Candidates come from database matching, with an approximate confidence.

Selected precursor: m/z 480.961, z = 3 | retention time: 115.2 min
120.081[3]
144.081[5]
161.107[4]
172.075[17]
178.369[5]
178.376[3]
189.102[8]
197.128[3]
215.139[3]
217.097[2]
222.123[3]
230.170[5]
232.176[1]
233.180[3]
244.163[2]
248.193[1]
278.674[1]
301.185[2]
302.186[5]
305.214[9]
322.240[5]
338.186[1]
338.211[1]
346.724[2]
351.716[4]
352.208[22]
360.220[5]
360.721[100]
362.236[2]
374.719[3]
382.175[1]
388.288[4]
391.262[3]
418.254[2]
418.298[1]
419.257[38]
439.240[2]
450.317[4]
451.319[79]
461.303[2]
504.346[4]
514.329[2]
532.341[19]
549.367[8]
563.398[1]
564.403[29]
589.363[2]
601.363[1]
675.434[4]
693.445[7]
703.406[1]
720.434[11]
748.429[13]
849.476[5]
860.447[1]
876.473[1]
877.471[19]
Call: [TMTpro]-NLS[Dehydrated]FEIK[TMTpro] - 0.90
Modified residues: a TMTpro tag on the N-terminus, dehydration on S3 and a TMTpro tag on K7; Formula: C55[13C]14H111N11[15N]4O17; Matched intensity: 52%; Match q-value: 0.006; Protein: Tyrosine-protein phosphatase non-receptor type 12 (Ptpn12, P35831); Precursor neutral mass: 1439.861 Da
Ion assignments:
  451.319 y1+
  419.257 b1+
  564.403 y2+
  877.471 b5+
  532.341 b2+
  748.429 b4+
  720.434 a4+
  305.214 intact tag
  189.102 S[Dehydrated]F-CO internal
  693.445 y3+
  849.476 a5+
  504.346 a2+
  675.434 y3-H2O+
  120.081 imm(F)
  391.262 a1+
  514.329 b2-H2O+
  217.097 S[Dehydrated]F internal
  601.363 b3+
  860.447 b5-NH3+

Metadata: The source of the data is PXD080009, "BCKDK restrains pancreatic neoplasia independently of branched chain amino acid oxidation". Sample organism: Mus musculus. Conditions of this sample: material: pancreas tissue; extract: phosphopeptide enrichment (Fe-NTA). The proteins underwent trypsin digestion. The fragmentation method was HCD, and the measurements were made on Orbitrap Fusion Lumos.